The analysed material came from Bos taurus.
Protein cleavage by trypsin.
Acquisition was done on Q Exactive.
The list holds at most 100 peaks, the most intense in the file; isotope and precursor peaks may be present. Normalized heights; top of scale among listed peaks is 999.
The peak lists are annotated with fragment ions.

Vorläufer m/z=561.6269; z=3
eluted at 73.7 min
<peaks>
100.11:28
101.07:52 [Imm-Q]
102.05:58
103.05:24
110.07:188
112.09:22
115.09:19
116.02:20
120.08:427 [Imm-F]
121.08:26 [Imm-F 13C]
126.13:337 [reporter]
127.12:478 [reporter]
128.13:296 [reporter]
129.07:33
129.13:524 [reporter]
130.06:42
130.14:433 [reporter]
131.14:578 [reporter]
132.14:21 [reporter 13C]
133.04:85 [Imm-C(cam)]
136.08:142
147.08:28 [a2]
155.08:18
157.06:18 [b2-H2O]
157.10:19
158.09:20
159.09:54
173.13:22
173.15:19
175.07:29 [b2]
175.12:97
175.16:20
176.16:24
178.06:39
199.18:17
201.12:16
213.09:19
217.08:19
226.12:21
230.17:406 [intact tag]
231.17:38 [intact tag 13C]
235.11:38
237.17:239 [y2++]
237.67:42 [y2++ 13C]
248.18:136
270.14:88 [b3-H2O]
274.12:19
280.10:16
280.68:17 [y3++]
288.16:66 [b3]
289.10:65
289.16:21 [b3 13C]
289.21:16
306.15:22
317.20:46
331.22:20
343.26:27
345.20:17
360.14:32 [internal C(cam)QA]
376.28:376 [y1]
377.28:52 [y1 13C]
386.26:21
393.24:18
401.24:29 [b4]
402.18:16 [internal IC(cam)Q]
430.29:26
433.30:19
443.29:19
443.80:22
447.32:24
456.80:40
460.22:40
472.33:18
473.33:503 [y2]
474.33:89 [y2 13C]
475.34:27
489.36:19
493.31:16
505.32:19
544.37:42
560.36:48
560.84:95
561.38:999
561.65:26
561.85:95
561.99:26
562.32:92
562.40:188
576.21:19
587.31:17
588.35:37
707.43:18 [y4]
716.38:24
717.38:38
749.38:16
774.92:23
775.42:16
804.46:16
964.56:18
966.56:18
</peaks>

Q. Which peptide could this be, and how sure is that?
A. SSLIC(cam)QATDFSPK(tmt)
How sure: 0.99
Other contenders: none

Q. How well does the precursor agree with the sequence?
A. The calculated m/z comes out at 561.6255, for an error of +2.4 ppm.

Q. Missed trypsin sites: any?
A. None were missed.